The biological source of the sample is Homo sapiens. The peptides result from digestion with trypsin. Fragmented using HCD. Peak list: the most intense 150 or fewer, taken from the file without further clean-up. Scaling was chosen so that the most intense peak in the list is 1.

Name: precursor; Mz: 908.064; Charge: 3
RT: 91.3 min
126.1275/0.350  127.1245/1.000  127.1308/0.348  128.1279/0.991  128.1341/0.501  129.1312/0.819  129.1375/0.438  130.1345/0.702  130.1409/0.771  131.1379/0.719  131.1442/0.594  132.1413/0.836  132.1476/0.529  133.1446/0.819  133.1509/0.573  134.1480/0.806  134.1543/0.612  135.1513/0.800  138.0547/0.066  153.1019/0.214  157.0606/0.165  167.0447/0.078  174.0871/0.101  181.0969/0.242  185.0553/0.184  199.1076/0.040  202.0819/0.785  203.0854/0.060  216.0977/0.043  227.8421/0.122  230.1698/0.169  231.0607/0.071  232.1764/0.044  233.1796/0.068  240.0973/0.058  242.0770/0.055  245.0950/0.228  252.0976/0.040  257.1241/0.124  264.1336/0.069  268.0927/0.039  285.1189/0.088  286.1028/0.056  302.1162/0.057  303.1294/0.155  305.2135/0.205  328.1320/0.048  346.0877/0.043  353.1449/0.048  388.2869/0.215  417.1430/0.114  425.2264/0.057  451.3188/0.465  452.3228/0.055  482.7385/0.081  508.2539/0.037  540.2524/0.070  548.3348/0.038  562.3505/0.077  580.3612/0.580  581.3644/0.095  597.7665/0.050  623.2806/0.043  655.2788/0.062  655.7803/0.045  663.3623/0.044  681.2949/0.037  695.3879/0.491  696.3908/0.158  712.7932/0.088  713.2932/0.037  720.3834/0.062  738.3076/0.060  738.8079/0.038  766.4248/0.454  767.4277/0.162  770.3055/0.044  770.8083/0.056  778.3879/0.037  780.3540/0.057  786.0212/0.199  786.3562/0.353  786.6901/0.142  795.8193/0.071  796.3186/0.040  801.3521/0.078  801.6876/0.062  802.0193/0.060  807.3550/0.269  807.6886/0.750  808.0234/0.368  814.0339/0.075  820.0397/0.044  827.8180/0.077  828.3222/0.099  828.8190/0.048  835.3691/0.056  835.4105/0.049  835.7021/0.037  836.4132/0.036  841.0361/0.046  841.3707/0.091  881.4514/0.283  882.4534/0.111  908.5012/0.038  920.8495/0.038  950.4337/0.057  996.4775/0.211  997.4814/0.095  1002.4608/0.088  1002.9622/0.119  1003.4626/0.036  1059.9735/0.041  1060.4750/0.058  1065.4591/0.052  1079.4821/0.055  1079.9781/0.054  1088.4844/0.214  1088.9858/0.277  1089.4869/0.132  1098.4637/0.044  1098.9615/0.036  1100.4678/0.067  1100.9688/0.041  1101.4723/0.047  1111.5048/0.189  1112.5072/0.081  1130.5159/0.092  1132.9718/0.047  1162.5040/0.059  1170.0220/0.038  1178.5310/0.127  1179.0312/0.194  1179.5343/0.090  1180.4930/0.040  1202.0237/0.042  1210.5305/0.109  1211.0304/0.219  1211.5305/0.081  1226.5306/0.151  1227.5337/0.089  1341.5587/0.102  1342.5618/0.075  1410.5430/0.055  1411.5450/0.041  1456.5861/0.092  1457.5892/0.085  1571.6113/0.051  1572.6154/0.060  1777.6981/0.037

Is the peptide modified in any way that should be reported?
Yes, namely oxidation on M5, a TMTpro tag on K8 and a TMTpro tag on K19.

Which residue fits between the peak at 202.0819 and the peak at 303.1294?
Peak-to-peak difference 101.0475; matches threonine (T), residue mass 101.0477.

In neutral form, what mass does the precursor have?
The value is 2721.170 Da, the product of (m/z − 1.00728) and 3.

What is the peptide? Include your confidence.
SNTPM(+15.99)GDK(+304.21)DDDDDDDADEK(+304.21)
Match confidence: confident, 99%

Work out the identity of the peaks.
127.1245 [reporter ion], 128.1279 [reporter ion], 132.1413 [reporter ion], 129.1312 [reporter ion], 133.1446 [reporter ion], 134.1480 [reporter ion], 135.1513 [reporter ion], 202.0819 [b2], 130.1409 [reporter ion], 807.6886 [y16^3+ isotope], 131.1379 [reporter ion], 130.1345 [reporter ion], 134.1543 [reporter ion], 131.1442 [reporter ion], 580.3612 [y2], 133.1509 [reporter ion], 132.1476 [reporter ion], 128.1341 [reporter ion], 695.3879 [y3], 451.3188 [y1], 766.4248 [y4], 129.1375 [reporter ion], 808.0234 [y16^3+ 2nd isotope], 126.1275 [reporter ion], 127.1308 [reporter ion], 881.4514 [y5], 1088.9858 [y14^2+ isotope], 807.3550 [y16^3+], 181.0969 [TP-H2O internal], 245.0950 [PM(+15.99) internal], 1211.0304 [y16^2+ isotope], 1088.4844 [y14^2+], 996.4775 [y6], 305.2135 [cleaved tag], 1179.0312 [y16-CH4SO^2+ isotope], 1111.5048 [y7], 185.0553 [b2-NH3], 767.4277 [y4 isotope], 696.3908 [y3 isotope], 303.1294 [b3], 1226.5306 [y8], 1089.4869 [y14^2+ 2nd isotope], 1178.5310 [y16-CH4SO^2+], 1002.9622 [y12^2+ isotope], 417.1430 [PM(+15.99)GD internal], 882.4534 [y5 isotope], 1210.5305 [y16^2+], 1341.5587 [y9], 174.0871 [a2], 997.4814 [y6 isotope], 581.3644 [y2 isotope], 1456.5861 [y10], 841.3707 [y17^3+ isotope], 1179.5343 [y16-CH4SO^2+ 2nd isotope], 1227.5337 [y8 isotope], 1002.4608 [y12^2+], 285.1189 [b3-H2O], 1457.5892 [y10 isotope], 1112.5072 [y7 isotope], 1211.5305 [y16^2+ 2nd isotope], 562.3505 [y2-H2O], 1342.5618 [y9 isotope], 231.0607 [DD internal], 720.3834 [GDK(+304.21)D internal], 1572.6154 [y11 isotope], 203.0854 [b2 isotope], 1060.4750 [y13^2+ isotope], 302.1162 [PM(+15.99)G internal], 286.1028 [b3-NH3], 452.3228 [y1 isotope], 1079.4821 [y14-H2O^2+], 1079.9781 [y14-H2O^2+ isotope], 1571.6113 [y11], 841.0361 [y17^3+], 663.3623 [DK(+304.21)D internal], 216.0977 [NT internal], 346.0877 [DDD internal], 1202.0237 [y16-NH3^2+], 1059.9735 [y13^2+], 199.1076 [TP internal], 548.3348 [DK(+304.21) internal], 778.3879 [DK(+304.21)DD internal], 1003.4626 [y12^2+ 2nd isotope]